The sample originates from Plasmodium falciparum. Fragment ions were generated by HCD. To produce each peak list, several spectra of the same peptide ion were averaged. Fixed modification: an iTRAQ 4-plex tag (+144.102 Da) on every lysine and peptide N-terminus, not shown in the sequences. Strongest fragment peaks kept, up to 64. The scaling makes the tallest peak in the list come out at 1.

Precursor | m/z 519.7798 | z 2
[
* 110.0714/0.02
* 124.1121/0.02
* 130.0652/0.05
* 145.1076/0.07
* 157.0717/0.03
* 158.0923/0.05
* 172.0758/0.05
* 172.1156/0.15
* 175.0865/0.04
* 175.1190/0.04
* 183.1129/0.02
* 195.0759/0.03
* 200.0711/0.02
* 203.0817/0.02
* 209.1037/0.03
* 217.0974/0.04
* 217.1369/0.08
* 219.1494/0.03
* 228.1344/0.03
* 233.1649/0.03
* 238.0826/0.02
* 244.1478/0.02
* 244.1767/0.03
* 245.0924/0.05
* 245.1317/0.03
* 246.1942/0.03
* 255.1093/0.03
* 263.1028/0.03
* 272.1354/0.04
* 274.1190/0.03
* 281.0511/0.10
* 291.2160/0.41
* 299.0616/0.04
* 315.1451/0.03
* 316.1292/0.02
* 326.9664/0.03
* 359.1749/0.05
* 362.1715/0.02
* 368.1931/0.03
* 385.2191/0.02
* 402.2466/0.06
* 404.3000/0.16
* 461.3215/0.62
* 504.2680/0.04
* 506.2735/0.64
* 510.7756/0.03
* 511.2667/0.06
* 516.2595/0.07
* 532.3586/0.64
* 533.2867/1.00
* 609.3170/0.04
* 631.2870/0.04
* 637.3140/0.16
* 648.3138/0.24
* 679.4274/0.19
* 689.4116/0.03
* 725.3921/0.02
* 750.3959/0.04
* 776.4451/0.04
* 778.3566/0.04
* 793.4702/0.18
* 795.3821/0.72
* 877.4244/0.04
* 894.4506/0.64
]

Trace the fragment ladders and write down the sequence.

The 2+ precursor ion, m/z 519.7798, has neutral mass 1037.545 Da.

Stepping through the y ions from the C-terminus, beginning from water plus a proton (19.018):
y1 175.1190: +156.1012 = R
y3 402.2466: +227.1276 = tentatively A + R, or L/I + N, or Q + V, order unknown
y4 533.2867: +131.0401 = M
y5 648.3138: +115.0271 = D
y6 795.3821: +147.0683 = F
Last y ion to whole peptide (MH+): 243.17 = V with the terminal +144.10

The b series is read from the N-terminus and starts from a proton (1.007):
b1 244.1767: +243.1694 = V with the terminal +144.10
b3 506.2735: +262.0968 = tentatively D + F, or M + M, order unknown
b4 637.3140: +131.0405 = M
b5 750.3959: +113.0819 = L/I
Subtracting water and the last b ion from MH+: 270.15 = tentatively N + R, order unknown

b 750.3959 plus y 175.1190 differs from the neutral mass plus two protons by 114.04 = N

Result: VFDMLNR, 1037.545 Da (calculated). Telling L from I takes more than these masses.

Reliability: 0.99
Assignments:
m/z 175.1190: y1
m/z 402.2466: y3
m/z 533.2867: y4
m/z 648.3138: y5
m/z 795.3821: y6
m/z 244.1767: b1
m/z 506.2735: b3
m/z 637.3140: b4
m/z 750.3959: b5
m/z 158.0923: y1-NH3
m/z 272.1354: y2-NH3
m/z 385.2191: y3-NH3
m/z 516.2595: y4-NH3
m/z 631.2870: y5-NH3
m/z 778.3566: y6-NH3
m/z 609.3170: a4
m/z 510.7756: prec-H2O^2
m/z 511.2667: prec-NH3^2
m/z 217.1369: ML-CO internal
m/z 228.1344: LN internal
m/z 245.1317: ML internal
m/z 263.1028: FD internal
m/z 359.1749: MLN internal
m/z 145.1076: whole tag